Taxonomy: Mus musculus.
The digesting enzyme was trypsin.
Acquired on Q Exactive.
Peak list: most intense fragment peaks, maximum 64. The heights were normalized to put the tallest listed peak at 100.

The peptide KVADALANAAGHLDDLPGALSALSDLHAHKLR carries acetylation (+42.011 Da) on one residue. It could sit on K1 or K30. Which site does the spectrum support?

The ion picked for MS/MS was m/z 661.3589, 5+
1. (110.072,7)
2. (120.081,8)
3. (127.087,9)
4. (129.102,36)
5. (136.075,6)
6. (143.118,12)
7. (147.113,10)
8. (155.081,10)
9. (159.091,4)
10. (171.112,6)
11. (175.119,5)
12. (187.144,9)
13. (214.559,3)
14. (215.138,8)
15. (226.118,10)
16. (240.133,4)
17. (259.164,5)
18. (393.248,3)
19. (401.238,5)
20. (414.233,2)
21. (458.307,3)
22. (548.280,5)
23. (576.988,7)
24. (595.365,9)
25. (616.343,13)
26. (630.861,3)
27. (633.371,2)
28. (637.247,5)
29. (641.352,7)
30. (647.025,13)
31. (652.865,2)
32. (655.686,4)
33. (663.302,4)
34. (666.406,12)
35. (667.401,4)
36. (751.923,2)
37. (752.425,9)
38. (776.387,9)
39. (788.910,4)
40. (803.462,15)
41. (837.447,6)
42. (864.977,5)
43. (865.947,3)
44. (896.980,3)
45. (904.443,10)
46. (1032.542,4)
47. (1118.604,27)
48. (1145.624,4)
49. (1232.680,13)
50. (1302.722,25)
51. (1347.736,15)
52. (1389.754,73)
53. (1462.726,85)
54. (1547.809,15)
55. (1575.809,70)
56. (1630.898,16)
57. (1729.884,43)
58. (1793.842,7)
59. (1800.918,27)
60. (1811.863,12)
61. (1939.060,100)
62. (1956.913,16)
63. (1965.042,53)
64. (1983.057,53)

The site of modification is K30; the peptide is KVADALANAAGHLDDLPGALSALSDLHAHK[Acetyl]LR. On the basis of y12 at 1389.754, b15 at 1462.726 and b16 at 1575.809, the site that fits is K30, not K1.

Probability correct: 0.99
Explained peaks: 175.119 (y1), 458.307 (y3), 595.365 (y4), 666.406 (y5), 803.462 (y6), 1118.604 (y9), 616.343 (y10++), 1302.722 (y11), 1389.754 (y12), 751.923 (y13++), 1630.898 (y15), 414.233 (b4), 1232.680 (b13), 1462.726 (b15), 1575.809 (b16), 1729.884 (b18), 1800.918 (b19), 837.447 (b9-NH3), 1547.809 (a16), 127.087 (int PG-CO), 155.081 (int PG), 171.112 (int VA), 226.118 (int PGA), 110.072 (immonium H), 143.118 (immonium K(ac))